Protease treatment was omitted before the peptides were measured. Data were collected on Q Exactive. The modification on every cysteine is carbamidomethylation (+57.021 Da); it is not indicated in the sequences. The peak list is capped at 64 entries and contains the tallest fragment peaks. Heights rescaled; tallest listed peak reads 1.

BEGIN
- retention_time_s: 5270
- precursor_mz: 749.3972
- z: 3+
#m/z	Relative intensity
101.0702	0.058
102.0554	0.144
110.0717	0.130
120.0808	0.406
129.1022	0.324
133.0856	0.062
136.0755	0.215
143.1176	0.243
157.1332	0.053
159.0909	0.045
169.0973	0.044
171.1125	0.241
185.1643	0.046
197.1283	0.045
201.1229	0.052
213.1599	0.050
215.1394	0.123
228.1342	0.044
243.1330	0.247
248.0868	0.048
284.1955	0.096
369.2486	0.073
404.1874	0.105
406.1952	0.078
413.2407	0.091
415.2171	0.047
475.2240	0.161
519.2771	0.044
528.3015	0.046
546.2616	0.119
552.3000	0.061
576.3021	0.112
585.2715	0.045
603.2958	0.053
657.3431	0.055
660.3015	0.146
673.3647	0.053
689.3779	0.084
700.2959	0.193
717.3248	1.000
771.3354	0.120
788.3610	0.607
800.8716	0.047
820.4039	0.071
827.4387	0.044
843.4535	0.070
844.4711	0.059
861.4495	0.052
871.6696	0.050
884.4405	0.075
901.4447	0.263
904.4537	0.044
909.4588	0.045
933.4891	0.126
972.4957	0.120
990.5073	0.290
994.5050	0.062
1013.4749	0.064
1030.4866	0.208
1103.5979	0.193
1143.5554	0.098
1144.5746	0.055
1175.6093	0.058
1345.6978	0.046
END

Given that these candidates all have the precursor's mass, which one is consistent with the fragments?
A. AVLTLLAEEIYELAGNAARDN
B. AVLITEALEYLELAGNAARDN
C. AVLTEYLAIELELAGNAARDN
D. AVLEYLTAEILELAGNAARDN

Answer: D

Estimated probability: 99%
Assignments: 717.3248 = y7+, 788.3610 = y8+, 990.5073 = b9+, 901.4447 = y9+, 243.1330 = int. LE, 143.1176 = a2+, 171.1125 = b2+, 136.0755 = immonium Y, 1030.4866 = y10+, 1103.5979 = b10+, 700.2959 = y7-NH3+, 475.2240 = y4+, 660.3015 = y6+, 102.0554 = immonium E, 215.1394 = int. LT, 972.4957 = b9-H2O+, 771.3354 = y8-NH3+, 546.2616 = y5+, 576.3021 = b5+, 404.1874 = y3+, 284.1955 = b3+, 413.2407 = b4+, 689.3779 = b6+, 406.1952 = int. LEY, 843.4535 = b8-H2O+, 213.1599 = int. VL, 248.0868 = y2+, 415.2171 = int. LTAE, 185.1643 = int. VL-CO, 197.1283 = int. LT-H2O, 519.2771 = int. LEYL